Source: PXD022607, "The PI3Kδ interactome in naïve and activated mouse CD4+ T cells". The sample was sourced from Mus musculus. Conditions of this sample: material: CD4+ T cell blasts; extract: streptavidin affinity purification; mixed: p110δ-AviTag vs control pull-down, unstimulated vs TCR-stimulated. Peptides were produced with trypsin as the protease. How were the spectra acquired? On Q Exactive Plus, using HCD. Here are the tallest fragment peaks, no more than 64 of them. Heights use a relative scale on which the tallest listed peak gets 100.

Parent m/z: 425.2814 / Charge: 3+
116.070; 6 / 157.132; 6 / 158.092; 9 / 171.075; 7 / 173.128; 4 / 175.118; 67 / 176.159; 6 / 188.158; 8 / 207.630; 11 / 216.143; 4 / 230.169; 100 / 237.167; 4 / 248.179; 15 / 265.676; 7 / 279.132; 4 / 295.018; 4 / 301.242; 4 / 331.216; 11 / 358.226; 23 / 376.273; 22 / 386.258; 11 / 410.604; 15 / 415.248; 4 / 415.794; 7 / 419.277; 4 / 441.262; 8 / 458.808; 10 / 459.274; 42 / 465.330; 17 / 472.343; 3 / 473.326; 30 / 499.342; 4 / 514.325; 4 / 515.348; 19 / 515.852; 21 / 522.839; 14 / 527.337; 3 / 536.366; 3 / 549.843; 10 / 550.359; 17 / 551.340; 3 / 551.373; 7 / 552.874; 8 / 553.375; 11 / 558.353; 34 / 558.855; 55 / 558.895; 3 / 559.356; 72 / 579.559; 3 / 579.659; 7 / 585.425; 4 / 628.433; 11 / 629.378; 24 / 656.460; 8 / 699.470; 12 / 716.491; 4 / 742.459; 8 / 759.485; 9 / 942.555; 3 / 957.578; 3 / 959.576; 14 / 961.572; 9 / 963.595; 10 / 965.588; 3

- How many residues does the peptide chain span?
  The peptide has 7 residues.

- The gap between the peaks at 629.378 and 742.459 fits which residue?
  A residue mass of 113.084, that of leucine or isoleucine (L/I), matches the observed gap of 113.081.

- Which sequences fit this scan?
  1. (tmt)-QTVALK(tmt)R (99%)

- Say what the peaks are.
  158.092 y1-NH3 | 175.118 y1 | 230.169 tag ion | 358.226 b1 | 419.277 prec-H2O+++ | 441.262 b2-H2O | 458.808 y6++ | 459.274 b2 | 515.348 y2-NH3 | 550.359 b6++ | 628.433 y3-NH3 | 629.378 b4 | 699.470 y4-NH3 | 716.491 y4 | 742.459 b5

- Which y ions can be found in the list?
  y1, y4 and y6.

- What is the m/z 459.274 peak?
  Identity of m/z 459.274: b2 - the first 2 residues (QT), charge 1+.

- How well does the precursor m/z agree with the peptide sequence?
  Error in ppm: -4.7 (calculated m/z 425.2834).

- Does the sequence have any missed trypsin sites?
  Number missed: 1, directly after K6.